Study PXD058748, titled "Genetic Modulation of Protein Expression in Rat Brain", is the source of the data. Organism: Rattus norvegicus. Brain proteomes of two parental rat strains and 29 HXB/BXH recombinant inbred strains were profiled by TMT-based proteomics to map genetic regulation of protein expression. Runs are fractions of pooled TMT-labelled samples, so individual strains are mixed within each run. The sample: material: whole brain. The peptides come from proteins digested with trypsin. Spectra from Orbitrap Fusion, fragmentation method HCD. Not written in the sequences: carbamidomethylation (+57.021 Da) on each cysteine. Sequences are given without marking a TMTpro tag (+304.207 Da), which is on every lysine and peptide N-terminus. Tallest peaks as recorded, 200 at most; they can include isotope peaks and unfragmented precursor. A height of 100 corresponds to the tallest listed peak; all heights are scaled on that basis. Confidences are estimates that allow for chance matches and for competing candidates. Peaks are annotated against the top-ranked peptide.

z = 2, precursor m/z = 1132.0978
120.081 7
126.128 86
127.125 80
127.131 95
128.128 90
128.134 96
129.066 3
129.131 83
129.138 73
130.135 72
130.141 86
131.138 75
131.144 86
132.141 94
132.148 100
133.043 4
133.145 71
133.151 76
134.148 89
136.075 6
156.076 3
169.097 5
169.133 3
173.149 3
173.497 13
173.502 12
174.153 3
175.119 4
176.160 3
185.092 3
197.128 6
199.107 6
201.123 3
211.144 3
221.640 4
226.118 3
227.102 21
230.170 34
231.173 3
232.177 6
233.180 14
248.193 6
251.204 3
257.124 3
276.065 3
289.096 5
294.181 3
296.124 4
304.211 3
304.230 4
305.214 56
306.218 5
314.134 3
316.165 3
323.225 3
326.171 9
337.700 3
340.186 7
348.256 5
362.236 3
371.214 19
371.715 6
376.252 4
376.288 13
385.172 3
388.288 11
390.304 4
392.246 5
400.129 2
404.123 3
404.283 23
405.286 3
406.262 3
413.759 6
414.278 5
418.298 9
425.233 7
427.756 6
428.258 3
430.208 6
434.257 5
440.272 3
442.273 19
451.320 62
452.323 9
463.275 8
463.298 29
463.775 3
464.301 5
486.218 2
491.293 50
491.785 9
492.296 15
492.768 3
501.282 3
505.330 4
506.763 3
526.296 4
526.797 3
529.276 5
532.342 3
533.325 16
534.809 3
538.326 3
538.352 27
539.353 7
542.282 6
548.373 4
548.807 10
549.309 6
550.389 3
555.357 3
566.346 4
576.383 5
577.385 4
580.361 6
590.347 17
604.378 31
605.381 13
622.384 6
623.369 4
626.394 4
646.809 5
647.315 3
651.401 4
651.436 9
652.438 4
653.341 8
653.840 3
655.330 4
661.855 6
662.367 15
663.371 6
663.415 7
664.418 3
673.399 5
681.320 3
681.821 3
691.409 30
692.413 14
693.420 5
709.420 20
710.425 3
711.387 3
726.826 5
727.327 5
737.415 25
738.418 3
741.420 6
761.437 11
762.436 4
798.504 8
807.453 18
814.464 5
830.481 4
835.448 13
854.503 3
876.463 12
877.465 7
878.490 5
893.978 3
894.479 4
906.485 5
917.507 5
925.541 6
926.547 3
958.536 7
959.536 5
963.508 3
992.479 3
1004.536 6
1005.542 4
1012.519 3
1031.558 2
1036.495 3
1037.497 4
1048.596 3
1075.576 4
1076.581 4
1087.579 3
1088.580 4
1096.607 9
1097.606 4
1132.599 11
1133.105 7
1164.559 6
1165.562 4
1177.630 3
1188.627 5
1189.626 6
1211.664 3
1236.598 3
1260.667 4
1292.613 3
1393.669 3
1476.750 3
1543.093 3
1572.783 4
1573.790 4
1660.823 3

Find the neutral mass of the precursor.
By the relation M = (m/z − 1.00728) × 2, M is 2262.181 Da.

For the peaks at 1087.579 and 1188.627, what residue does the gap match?
The gap is 101.048, which matches threonine (T), residue mass 101.048.

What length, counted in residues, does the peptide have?
A total of 14 residues.

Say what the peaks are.
- y1, 451.320
- y2, 538.352
- y3, 651.436
- y4, 798.504
- y5, 958.536
- y6, 1087.579
- y7, 1188.627
- y11, 1572.783
- b1, 491.293
- b2, 604.378
- b3, 691.409
- b6, 1004.536
- b7, 1075.576
- b3-H2O, 673.399
- a1, 463.298
- a2, 576.383
- a3, 663.415
- internal-PSE-H2O, 296.124
- internal-PSE, 314.134
- internal-PSEA, 385.172
- internal-PSEAT, 486.218
- imm(F), 120.081
- imm(C(cam)), 133.043
- intact tag, 305.214
- tag reporter, 126.128
- tag reporter, 127.125
- tag reporter, 127.131
- tag reporter, 128.128
- tag reporter, 128.134
- tag reporter, 129.131
- tag reporter, 129.138
- tag reporter, 130.135
- tag reporter, 130.141
- tag reporter, 131.138
- tag reporter, 131.144
- tag reporter, 132.141
- tag reporter, 132.148
- tag reporter, 133.145
- tag reporter, 133.151
- tag reporter, 134.148
- intact tag 13C, 306.218
- y1 13C, 452.323
- a1 13C, 464.301
- b1 13C, 492.296
- y2 13C, 539.353
- b2 13C, 605.381
- y3 13C, 652.438
- a3 13C, 664.418
- b3 13C, 692.413
- b3 13C2, 693.420
- y5 13C, 959.536
- b6 13C, 1005.542
- b7 13C, 1076.581
- y7 13C, 1189.626
- y11 13C, 1573.790

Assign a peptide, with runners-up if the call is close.
WLSPSEATECFLSK [firm, 99%]